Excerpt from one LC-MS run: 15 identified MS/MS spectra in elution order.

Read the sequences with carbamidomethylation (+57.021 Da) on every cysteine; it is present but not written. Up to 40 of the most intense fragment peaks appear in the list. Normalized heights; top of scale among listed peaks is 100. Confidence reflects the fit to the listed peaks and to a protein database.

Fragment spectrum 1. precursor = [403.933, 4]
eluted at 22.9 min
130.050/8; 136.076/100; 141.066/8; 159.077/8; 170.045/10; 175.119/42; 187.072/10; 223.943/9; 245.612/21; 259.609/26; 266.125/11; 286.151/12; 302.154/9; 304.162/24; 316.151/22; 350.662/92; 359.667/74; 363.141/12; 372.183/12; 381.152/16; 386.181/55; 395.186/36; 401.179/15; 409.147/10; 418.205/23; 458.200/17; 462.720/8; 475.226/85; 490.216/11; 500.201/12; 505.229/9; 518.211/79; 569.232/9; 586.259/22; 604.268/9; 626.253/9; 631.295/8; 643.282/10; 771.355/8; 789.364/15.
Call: HQDHISAYGEGNER (confident)
Molecular formula: C66H97N23O25
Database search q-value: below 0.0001
Neutral mass: 1611.703 Da
Residues whose order the peaks leave open: H1-Q2, Y8-G9
Fragment assignments:
immonium Y 136.076
b6-H2O++ 350.662
y4+ 475.226
b4+ 518.211
b6++ 359.667
b7-H2O++ 386.181
y1+ 175.119
b7++ 395.186
b4++ 259.609
y2+ 304.162
y3+ 418.205
b5++ 316.151
y5-H2O+ 586.259
y4-NH3+ 458.200
b3+ 381.152
y3-NH3+ 401.179
b7+ 789.364
b3-H2O+ 363.141
b4-H2O+ 500.201
y2-H2O+ 286.151
b2+ 266.125
a4+ 490.216
internal-GE 187.072
y6-H2O+ 643.282
b9++ 505.229
y5+ 604.268
b5+ 631.295
b7-H2O+ 771.355
internal-SA 159.077
internal-SA-H2O 141.066

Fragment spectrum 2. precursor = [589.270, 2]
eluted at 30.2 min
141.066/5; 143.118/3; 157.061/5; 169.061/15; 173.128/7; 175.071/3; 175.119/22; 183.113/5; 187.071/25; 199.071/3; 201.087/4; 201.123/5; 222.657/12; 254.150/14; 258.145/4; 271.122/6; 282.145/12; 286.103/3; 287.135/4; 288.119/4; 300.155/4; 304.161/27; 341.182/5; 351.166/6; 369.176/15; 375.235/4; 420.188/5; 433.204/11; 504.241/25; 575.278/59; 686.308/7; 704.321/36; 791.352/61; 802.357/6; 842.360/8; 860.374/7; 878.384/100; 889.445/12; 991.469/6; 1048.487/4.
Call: EGLSSEAAEER (confident)
Molecular formula: C46H76N14O22
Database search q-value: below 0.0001
Neutral mass: 1176.525 Da
Residues whose order the peaks leave open: none
Fragment assignments:
y8+ 878.384
y7+ 791.352
y5+ 575.278
y6+ 704.321
y2+ 304.161
y4+ 504.241
b2+ 187.071
y1+ 175.119
b2-H2O+ 169.061
b4-H2O+ 369.176
b3-H2O+ 282.145
y3+ 433.204
y6-H2O+ 686.308
y8-H2O+ 860.374
internal-LS-CO 173.128
y9+ 991.469
internal-SS-H2O 157.061
internal-LS-H2O 183.113
internal-LS 201.123
y2-NH3+ 287.135
b3+ 300.155
y10+ 1048.487
internal-GLS 258.145
internal-SEA 288.119
internal-EA 201.087
internal-SS 175.071

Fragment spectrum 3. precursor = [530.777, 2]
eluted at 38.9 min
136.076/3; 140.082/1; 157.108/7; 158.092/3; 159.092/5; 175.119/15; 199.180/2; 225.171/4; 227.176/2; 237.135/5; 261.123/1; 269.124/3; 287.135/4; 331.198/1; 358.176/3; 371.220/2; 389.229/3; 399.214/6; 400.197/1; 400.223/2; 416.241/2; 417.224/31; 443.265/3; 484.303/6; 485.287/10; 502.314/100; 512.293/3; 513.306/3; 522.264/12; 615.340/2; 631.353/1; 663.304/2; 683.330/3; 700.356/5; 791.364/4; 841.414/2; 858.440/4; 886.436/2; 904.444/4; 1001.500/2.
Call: RIQNMGWR (confident)
Molecular formula: C45H73N17O11S
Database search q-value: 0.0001
Neutral mass: 1059.539 Da
Residues whose order the peaks leave open: M5-G6
Fragment assignments:
y1+ 175.119
precursor-NH3++ 522.264
y1-H2O+ 157.108
a4+ 484.303
immonium W 159.092
b6+ 700.356
a7+ 858.440
y7+ 904.444
y6+ 791.364
y1-NH3+ 158.092
b4+ 512.293
b6-NH3+ 683.330
b7+ 886.436
y5+ 663.304

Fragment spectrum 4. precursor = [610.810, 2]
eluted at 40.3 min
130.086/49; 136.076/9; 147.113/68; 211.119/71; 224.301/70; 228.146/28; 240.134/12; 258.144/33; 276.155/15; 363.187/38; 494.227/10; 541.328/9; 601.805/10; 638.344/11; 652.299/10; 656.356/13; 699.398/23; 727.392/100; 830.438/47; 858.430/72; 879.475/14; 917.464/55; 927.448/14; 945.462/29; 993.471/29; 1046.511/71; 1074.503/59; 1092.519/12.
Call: ARPMLSAMSEK (confident)
Molecular formula: C50H89N15O16S2
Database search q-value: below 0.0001
Neutral mass: 1219.605 Da
Residues whose order the peaks leave open: A1-R2, P3-L5
Fragment assignments:
b7+ 727.392
b8+ 858.430
a10+ 1046.511
b2-NH3+ 211.119
y1+ 147.113
b10+ 1074.503
a9+ 917.464
y1-NH3+ 130.086
a8+ 830.438
y3+ 363.187
y2-H2O+ 258.144
y9+ 993.471
b9+ 945.462
b2+ 228.146
a7+ 699.398
y2+ 276.155
b9-H2O+ 927.448
b6+ 656.356
b6-H2O+ 638.344
y6+ 652.299
precursor-H2O++ 601.805
y4+ 494.227

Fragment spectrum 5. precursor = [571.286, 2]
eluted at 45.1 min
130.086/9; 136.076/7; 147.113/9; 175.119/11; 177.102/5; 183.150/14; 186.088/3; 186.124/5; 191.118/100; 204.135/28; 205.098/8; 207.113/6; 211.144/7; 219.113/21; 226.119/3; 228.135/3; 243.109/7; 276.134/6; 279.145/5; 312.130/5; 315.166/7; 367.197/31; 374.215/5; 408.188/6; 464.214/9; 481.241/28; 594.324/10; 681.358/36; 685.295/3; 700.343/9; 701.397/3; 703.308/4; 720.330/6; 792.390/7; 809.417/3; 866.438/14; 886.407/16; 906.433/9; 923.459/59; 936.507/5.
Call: AFGGQSLNYGK (confident)
Molecular formula: C51H76N14O16
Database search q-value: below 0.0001
Neutral mass: 1140.557 Da
Residues whose order the peaks leave open: A1-F2
Fragment assignments:
a2+ 191.118
y9+ 923.459
y6+ 681.358
y3+ 367.197
y4+ 481.241
y2+ 204.135
b2+ 219.113
y8+ 866.438
y5+ 594.324
y4-NH3+ 464.214
y9-NH3+ 906.433
y1+ 147.113
y1-NH3+ 130.086
internal-FG 205.098
internal-SLN 315.166
y7-NH3+ 792.390
internal-GGQ 243.109
immonium Y 136.076
b3+ 276.134
internal-FG-CO 177.102
y2-H2O+ 186.124
internal-GQ 186.088
internal-LN 228.135
y7+ 809.417

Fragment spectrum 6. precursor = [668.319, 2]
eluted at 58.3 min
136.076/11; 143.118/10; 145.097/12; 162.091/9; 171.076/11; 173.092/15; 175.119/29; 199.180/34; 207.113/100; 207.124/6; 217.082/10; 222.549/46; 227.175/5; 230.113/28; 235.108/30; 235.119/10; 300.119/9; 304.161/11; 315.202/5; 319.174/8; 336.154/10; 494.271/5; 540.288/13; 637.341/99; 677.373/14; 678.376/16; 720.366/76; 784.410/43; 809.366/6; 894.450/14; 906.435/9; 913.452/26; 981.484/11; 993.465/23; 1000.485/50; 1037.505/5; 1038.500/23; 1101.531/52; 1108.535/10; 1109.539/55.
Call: SFTSEFPHVER (confident)
Molecular formula: C60H86N16O19
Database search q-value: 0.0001
Neutral mass: 1334.623 Da
Residues whose order the peaks leave open: S1-F2, H8-V9
Fragment assignments:
a2+ 207.113
y5+ 637.341
y9+ 1101.531
y8+ 1000.485
y6+ 784.410
b2+ 235.108
y1+ 175.119
y7+ 913.452
y4+ 540.288
y2+ 304.161
internal-PH 235.119
b3+ 336.154
internal-SE 217.082
y5++ 319.174
internal-PH-CO 207.124

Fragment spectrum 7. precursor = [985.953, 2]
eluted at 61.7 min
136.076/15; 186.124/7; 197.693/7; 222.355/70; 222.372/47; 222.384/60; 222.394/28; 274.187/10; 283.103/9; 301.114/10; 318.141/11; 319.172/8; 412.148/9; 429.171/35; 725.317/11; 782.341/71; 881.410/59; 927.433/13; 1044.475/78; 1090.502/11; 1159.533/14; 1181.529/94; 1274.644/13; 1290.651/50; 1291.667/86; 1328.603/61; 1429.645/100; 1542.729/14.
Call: DGQQITFHYVGYNESGR (confident)
Molecular formula: C86H123N25O29
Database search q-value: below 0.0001
Neutral mass: 1969.891 Da
Residues whose order the peaks leave open: D1-Q3, Y12-E14, S15-R17
Fragment assignments:
y12+ 1429.645
y10+ 1181.529
y9+ 1044.475
y7+ 782.341
y11+ 1328.603
y8+ 881.410
b4+ 429.171
immonium Y 136.076
y13+ 1542.729
b8+ 927.433
y6+ 725.317
b9+ 1090.502
b3+ 301.114
b4-NH3+ 412.148
b3-H2O+ 283.103
y3+ 319.172

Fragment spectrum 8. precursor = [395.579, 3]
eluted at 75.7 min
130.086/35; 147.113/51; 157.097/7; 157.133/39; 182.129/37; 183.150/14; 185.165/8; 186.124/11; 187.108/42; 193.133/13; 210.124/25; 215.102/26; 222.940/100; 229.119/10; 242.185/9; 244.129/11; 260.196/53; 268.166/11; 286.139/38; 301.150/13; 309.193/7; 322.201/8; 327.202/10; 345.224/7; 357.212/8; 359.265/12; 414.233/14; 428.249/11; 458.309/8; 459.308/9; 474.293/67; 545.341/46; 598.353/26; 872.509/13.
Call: ALKDLGLDVLK (confident)
Molecular formula: C54H97N13O16
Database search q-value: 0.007
Neutral mass: 1183.715 Da
Residues whose order the peaks leave open: A1-K3, L5-G6
Fragment assignments:
y4+ 474.293
y2+ 260.196
y1+ 147.113
a2+ 157.133
internal-DLG 286.139
y1-NH3+ 130.086
b6+ 598.353
internal-KDLG 414.233
y8+ 872.509
y3+ 359.265
b4+ 428.249
y2-H2O+ 242.185
internal-LKD 357.212

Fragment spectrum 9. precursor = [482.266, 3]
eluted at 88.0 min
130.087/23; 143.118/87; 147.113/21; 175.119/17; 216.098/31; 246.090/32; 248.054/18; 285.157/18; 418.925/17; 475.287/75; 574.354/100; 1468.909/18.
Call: GINMAVDAVVTNLK (probable)
Molecular formula: C62H109N17O20S
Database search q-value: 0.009
Neutral mass: 1443.776 Da
Residues whose order the peaks leave open: G1-N3, M4-V9, T11-L13
Fragment assignments:
y5+ 574.354
a2+ 143.118
y4+ 475.287
internal-NM 246.090
internal-TN 216.098
y1-NH3+ 130.087
y1+ 147.113
b3+ 285.157

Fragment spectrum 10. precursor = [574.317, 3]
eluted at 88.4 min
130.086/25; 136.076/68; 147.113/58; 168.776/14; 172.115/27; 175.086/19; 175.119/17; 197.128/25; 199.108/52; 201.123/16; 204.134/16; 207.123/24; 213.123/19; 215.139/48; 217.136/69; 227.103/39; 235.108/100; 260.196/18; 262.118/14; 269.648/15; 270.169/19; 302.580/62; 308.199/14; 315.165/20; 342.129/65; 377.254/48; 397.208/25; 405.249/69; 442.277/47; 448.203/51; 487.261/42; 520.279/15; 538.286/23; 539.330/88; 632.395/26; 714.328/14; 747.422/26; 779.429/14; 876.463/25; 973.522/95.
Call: EITPPPIPEDLSTAIK (probable)
Molecular formula: C78H129N17O26
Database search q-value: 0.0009
Neutral mass: 1719.929 Da
Residues whose order the peaks leave open: E1-P5, P6-I7, L11-A14
Fragment assignments:
y9+ 973.522
internal-PPPI 405.249
internal-PED 342.129
y1+ 147.113
a2+ 215.139
y9++ 487.261
y7+ 747.422
y6+ 632.395
y1-NH3+ 130.086
y8+ 876.463
b5+ 538.286
y2+ 260.196
b5-H2O+ 520.279

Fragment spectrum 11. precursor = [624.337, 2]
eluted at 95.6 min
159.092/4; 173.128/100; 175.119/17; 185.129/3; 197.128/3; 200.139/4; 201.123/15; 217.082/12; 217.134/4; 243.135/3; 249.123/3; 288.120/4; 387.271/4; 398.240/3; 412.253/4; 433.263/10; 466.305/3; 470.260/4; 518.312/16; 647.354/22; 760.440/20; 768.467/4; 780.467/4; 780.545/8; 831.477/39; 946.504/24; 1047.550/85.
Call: TVTDALEMLVR (confident)
Molecular formula: C53H94N14O18S
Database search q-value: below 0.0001
Neutral mass: 1246.659 Da
Residues whose order the peaks leave open: T1-V2, L9-V10
Fragment assignments:
a2+ 173.128
y9+ 1047.550
y7+ 831.477
y8+ 946.504
y5+ 647.354
y6+ 760.440
y1+ 175.119
y4+ 518.312
b2+ 201.123
internal-TD 217.082
internal-TDA 288.120
y3+ 387.271
internal-AL 185.129
internal-LE 243.135

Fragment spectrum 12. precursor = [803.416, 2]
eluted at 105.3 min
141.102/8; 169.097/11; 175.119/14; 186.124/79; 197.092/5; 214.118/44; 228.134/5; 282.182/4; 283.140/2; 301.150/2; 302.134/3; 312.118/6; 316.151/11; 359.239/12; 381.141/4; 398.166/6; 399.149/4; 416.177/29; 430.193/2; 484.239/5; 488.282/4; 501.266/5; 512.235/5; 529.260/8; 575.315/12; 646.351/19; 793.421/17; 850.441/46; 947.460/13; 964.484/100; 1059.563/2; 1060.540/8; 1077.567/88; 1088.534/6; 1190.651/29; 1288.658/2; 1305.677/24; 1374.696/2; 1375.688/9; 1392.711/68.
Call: NVSDIINGFASEALR (confident)
Molecular formula: C69H112N20O24
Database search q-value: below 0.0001
Neutral mass: 1604.817 Da
Residues whose order the peaks leave open: N1-V2, A13-L14
Fragment assignments:
y9+ 964.484
y10+ 1077.567
a2+ 186.124
y13+ 1392.711
y8+ 850.441
b2+ 214.118
y11+ 1190.651
b4+ 416.177
y12+ 1305.677
y6+ 646.351
y7+ 793.421
y1+ 175.119
y9-NH3+ 947.460
y3+ 359.239
y5+ 575.315
internal-SDI 316.151
y13-NH3+ 1375.688
y10-NH3+ 1060.540
b5+ 529.260
b4-H2O+ 398.166
b2-NH3+ 197.092
a5+ 501.266
b5-NH3+ 512.235
internal-IN 228.134
y4+ 488.282
b4-NH3+ 399.149
internal-VSD 302.134
y13-H2O+ 1374.696
b3-H2O+ 283.140
y12-NH3+ 1288.658
b3+ 301.150
y10-H2O+ 1059.563

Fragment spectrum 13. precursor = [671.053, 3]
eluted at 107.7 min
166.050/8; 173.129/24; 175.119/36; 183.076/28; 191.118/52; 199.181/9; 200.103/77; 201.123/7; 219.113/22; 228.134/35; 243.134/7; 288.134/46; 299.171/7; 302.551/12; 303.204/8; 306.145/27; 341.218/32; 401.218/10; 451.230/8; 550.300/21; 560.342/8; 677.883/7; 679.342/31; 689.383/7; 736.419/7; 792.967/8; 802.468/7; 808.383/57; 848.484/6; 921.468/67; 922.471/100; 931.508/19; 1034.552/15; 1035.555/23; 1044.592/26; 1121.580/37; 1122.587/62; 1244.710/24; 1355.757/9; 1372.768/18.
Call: AQVQLVQSLLEIEKEVGK (confident)
Molecular formula: C89H155N23O29
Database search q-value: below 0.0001
Neutral mass: 2010.137 Da
Residues whose order the peaks leave open: A1-Q2, S8-L9, K14-E15, V16-K18
Fragment assignments:
b2+ 200.103
internal-VQL 341.218
b2-NH3+ 183.076
y9+ 1044.592
y11+ 1244.710
y8+ 931.508
y12+ 1372.768
y3+ 303.204
y5+ 560.342
y14++ 792.967
y6+ 689.383
y13++ 736.419
b3+ 299.171
y12-H2O++ 677.883
y7+ 802.468
y15-NH3++ 848.484

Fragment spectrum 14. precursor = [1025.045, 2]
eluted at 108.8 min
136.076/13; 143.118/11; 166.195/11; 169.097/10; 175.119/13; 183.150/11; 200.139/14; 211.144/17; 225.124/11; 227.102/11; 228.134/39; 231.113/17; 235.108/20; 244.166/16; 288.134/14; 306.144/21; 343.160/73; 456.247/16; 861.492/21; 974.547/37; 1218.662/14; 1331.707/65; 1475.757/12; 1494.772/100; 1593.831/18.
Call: NIDLVYGGGSVGLMGLISQR (probable)
Molecular formula: C89H149N25O28S
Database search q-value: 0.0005
Neutral mass: 2048.075 Da
Residues whose order the peaks leave open: N1-I2, G7-V11, G12-Q19
Fragment assignments:
y15+ 1494.772
b3+ 343.160
y14+ 1331.707
b2+ 228.134
y9+ 974.547
y16+ 1593.831
b4+ 456.247
a2+ 200.139
immonium Y 136.076
y1+ 175.119

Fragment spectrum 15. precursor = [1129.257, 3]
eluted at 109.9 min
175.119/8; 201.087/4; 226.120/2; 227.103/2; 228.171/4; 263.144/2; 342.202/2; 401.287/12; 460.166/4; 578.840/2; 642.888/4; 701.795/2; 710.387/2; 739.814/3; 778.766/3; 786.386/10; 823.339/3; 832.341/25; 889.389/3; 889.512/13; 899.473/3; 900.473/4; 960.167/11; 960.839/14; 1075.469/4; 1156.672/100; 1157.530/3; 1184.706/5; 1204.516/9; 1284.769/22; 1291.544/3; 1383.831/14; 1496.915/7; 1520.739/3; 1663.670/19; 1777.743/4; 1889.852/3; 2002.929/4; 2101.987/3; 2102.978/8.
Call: EALTEMREDESEGADILLVKPGLPYLDIIR (probable)
Molecular formula: C149H245N37O50S
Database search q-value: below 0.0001
Neutral mass: 3384.749 Da
Residues whose order the peaks leave open: E1-A2, L3-D9, E12-D15, P21-L23, P24-D27
Fragment assignments:
y10+ 1156.672
b15++ 832.341
y11+ 1284.769
b15+ 1663.670
y12+ 1383.831
y7+ 889.512
y3+ 401.287
b10+ 1204.516
y1+ 175.119
y13+ 1496.915
y11++ 642.888
internal-VK 228.171
b2+ 201.087
b18+ 2002.929
b9+ 1075.469
b15-H2O++ 823.339
b11+ 1291.544
b17+ 1889.852
b19+ 2101.987
b12-H2O++ 701.795
y10++ 578.840
internal-DIL 342.202

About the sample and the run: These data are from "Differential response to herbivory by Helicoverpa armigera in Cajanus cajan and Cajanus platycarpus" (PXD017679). Sample source (organism): Cajanus cajan. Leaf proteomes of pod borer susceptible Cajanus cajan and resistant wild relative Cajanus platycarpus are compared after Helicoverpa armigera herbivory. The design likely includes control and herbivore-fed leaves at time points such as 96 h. Proteins were subjected to digestion with trypsin. Data were collected on Q Exactive HF.